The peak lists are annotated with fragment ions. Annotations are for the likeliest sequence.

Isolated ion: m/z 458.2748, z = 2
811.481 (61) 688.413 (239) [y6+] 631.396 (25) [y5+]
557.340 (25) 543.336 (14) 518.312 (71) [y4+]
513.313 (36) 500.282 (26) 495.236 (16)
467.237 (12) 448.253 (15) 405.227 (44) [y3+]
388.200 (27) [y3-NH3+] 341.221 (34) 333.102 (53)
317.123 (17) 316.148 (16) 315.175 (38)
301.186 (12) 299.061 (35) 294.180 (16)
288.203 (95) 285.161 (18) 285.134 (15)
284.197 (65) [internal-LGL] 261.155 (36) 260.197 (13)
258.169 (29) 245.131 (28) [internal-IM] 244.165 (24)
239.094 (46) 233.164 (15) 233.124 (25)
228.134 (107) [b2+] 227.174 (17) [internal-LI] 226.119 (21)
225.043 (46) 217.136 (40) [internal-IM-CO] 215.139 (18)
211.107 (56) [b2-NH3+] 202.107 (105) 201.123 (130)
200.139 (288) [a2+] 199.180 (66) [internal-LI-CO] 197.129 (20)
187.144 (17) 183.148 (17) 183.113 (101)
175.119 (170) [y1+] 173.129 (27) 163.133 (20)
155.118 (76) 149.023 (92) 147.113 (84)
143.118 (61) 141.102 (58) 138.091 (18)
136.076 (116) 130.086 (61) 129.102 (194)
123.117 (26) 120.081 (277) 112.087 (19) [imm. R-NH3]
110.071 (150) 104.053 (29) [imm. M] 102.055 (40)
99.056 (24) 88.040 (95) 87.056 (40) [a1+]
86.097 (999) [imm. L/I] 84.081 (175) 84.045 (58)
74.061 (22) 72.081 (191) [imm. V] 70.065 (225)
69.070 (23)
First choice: NLGLIMVR (confident, 99%)
Modified residues: none
Monoisotopic mass: 914.5372 Da
Error: -2.3 ppm
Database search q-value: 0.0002
Observed mass: 914.535 Da
Stretches of unproven order: N1-L2, M6-V7

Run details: Sample from Schistosoma mansoni. Recorded for this sample: material: male posterior third (back end); time: adult, 45 days after mouse infection; sex: male. Digest: trypsin.